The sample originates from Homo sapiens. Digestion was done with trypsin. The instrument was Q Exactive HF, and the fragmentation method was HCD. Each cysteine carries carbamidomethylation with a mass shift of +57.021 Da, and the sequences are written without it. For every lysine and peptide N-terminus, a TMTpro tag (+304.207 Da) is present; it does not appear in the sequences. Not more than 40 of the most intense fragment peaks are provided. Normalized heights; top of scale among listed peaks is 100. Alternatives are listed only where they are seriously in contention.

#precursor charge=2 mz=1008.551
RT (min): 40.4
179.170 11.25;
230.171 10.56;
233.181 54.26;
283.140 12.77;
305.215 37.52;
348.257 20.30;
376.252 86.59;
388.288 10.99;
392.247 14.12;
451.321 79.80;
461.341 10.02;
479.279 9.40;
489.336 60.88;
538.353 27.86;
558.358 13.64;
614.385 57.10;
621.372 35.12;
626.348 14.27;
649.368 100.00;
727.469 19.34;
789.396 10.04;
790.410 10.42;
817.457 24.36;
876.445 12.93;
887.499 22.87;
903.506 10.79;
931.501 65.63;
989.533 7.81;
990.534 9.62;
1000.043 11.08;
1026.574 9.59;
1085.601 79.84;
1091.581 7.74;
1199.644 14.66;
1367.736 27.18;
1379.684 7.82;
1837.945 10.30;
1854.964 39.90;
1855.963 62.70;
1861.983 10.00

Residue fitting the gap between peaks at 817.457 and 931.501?
A gap of 114.044 fits asparagine (N), residue mass 114.043.

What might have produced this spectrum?
ALCPANPTCIYK
P(correct): 0.99

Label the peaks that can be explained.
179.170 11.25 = ?;
230.171 10.56 = ?;
233.181 54.26 = ?;
283.140 12.77 = PAN internal;
305.215 37.52 = tag ion;
348.257 20.30 = a1;
376.252 86.59 = b1;
388.288 10.99 = ?;
392.247 14.12 = ?;
451.321 79.80 = y1;
461.341 10.02 = a2;
479.279 9.40 = ?;
489.336 60.88 = b2;
538.353 27.86 = ?;
558.358 13.64 = ?;
614.385 57.10 = y2;
621.372 35.12 = a3;
626.348 14.27 = ?;
649.368 100.00 = b3;
727.469 19.34 = y3;
789.396 10.04 = ?;
790.410 10.42 = ?;
817.457 24.36 = b5;
876.445 12.93 = ?;
887.499 22.87 = y4;
903.506 10.79 = a6;
931.501 65.63 = b6;
989.533 7.81 = ?;
990.534 9.62 = ?;
1000.043 11.08 = precursor-NH3^2+;
1026.574 9.59 = ?;
1085.601 79.84 = y6;
1091.581 7.74 = ?;
1199.644 14.66 = y7;
1367.736 27.18 = y9;
1379.684 7.82 = ?;
1837.945 10.30 = ?;
1854.964 39.90 = ?;
1855.963 62.70 = ?;
1861.983 10.00 = ?

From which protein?
Nuclear cap-binding protein subunit 1 (NCBP1, Q09161), residues 475 to 486.

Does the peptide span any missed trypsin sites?
None.

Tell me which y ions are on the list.
y1, y2, y3, y4, y6, y7 and y9.

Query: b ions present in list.
b1, b2, b3, b5 and b6.